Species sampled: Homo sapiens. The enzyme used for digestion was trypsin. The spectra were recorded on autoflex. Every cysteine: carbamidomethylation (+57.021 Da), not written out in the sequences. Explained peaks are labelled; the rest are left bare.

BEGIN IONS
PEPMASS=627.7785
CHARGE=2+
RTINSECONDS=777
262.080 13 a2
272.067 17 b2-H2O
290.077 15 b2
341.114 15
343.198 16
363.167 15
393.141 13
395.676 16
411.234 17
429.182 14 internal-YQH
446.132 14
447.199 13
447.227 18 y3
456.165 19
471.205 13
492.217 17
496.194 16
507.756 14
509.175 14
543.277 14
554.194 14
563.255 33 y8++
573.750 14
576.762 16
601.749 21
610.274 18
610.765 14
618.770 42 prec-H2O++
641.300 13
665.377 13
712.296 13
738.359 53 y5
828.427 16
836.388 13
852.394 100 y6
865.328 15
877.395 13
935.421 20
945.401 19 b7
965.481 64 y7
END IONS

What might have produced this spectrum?
ECLNYQHYK (prob. 99%)

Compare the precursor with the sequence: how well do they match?
The expected m/z is 627.7822, making the error -5.9 ppm.

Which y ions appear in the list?
y3, y5, y6, y7 and y8.

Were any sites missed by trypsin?
None were missed.

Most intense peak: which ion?
The peak at m/z 852.394 is assigned to y6, which represents the last 6 residues (NYQHYK), charge 1+.